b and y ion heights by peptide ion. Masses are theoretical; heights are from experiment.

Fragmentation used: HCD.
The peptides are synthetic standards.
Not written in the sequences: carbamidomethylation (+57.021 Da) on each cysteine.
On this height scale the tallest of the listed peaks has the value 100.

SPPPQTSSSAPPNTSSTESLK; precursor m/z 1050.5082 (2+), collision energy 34
185.092 39 b2
282.145 27 b3
347.229 29 y3
958.466 67 y19²⁺
1160.579 100 y11

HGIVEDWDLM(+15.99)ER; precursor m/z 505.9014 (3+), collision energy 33
175.119 61 y1
195.088 72 b2
282.644 8 y4²⁺
304.162 26 y2
308.172 59 b3
407.240 66 b4
451.197 53 y3
536.283 35 b5
564.281 75 y4
651.310 100 b6
679.308 90 y5
837.389 9 b7
865.387 10 y6
952.416 18 b8

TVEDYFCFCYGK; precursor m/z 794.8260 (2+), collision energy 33
147.113 13 y1
201.123 100 b2
204.134 21 y2
330.166 8 b3
367.198 31 y3
445.193 8 b4
527.228 46 y4
674.297 33 y5
834.327 52 y6
981.396 45 y7
1144.459 17 y8
1259.486 28 y9
1388.529 36 y10